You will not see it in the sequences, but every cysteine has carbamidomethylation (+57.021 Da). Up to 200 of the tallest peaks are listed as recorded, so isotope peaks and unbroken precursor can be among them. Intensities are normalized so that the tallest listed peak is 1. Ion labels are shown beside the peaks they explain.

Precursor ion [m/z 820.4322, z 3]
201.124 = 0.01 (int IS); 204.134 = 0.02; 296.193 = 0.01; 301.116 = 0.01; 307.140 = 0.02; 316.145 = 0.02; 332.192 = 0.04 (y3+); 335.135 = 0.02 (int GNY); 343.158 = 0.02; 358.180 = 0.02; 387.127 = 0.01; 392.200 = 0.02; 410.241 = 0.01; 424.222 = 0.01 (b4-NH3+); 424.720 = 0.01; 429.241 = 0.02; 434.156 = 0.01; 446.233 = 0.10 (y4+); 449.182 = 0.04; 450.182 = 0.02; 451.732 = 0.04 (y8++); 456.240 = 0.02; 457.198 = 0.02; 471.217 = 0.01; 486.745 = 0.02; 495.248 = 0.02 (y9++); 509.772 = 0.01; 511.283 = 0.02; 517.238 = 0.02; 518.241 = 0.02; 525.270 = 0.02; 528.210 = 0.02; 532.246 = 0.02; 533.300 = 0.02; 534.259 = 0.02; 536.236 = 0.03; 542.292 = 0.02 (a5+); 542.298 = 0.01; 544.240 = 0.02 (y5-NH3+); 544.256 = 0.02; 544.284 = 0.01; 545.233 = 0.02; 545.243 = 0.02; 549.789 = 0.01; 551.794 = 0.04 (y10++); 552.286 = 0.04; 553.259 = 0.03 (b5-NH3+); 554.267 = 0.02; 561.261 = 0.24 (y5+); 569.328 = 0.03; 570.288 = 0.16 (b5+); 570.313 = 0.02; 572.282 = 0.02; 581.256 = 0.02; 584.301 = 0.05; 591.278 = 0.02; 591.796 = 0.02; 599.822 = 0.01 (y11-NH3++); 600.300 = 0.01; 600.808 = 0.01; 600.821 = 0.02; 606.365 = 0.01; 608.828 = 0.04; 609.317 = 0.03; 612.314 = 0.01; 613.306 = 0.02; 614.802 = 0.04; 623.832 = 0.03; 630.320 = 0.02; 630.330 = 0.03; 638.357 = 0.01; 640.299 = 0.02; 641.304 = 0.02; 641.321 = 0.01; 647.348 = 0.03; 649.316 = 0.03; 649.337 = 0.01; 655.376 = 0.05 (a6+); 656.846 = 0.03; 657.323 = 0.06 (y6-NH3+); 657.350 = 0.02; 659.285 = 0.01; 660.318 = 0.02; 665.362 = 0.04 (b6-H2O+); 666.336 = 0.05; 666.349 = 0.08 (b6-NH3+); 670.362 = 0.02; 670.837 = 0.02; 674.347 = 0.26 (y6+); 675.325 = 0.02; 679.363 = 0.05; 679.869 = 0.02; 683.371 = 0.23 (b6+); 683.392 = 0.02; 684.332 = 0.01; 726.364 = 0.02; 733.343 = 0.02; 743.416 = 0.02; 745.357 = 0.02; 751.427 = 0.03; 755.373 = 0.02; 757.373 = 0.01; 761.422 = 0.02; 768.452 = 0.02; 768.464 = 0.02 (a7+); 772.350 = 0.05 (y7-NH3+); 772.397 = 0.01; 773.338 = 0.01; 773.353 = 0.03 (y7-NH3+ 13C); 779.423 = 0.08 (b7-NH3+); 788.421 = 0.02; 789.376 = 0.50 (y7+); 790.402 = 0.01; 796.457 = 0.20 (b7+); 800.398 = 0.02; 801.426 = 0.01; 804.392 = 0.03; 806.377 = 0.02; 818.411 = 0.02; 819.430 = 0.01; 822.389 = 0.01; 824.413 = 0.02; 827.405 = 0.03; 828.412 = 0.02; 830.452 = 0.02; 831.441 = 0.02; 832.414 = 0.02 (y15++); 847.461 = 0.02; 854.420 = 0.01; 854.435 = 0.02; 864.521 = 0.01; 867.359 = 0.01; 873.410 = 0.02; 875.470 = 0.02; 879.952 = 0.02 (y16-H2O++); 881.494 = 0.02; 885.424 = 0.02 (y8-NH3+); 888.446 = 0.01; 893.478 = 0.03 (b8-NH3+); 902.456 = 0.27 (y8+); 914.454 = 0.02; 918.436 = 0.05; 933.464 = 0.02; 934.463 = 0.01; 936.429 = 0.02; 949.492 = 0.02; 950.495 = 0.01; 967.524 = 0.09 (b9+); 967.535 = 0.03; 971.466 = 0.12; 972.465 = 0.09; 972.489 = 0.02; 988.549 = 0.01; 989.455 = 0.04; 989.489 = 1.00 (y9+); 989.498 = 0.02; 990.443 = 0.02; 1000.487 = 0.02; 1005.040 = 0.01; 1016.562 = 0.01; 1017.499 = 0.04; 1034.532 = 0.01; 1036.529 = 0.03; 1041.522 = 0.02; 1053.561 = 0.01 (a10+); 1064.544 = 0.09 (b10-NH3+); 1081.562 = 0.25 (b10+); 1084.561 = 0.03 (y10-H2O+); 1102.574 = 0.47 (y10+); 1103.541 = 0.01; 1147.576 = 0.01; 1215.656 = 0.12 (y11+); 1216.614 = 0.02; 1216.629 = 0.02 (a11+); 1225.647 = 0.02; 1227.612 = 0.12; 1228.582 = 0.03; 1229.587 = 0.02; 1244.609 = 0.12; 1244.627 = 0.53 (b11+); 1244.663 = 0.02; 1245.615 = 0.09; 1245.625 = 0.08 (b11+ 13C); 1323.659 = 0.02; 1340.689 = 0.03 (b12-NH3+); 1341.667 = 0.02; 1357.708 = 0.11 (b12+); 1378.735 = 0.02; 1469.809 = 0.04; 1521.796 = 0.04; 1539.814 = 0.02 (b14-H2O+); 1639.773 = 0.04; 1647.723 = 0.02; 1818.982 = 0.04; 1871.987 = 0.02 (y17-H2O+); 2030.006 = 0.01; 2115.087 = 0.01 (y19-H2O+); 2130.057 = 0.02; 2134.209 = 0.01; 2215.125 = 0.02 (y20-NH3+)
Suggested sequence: LNVNELINGNYLISLDLDNGQK (prob. 99%)
PTMs: none
Formula: C107H175N29O37
Precursor error: +1.8 ppm
Backbone bonds with an ion: 14 of 21
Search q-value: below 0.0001
Precursor neutral mass: 2458.275 Da
Order taken from the database: L1-E5, N8-G9, G20-K22

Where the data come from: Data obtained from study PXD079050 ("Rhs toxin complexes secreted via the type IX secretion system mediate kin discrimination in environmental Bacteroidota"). The biological material was derived from Chryseobacterium nematophagum. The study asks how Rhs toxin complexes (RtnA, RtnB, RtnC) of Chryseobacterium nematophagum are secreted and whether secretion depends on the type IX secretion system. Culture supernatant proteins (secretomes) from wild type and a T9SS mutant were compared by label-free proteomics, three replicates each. Conditions of this sample: material: culture supernatant (secreted proteins); genotype: wild type; time: overnight culture; extract: TCA precipitation. The sample was digested using trypsin. The mass spectrometer used for acquisition was timsTOF HT.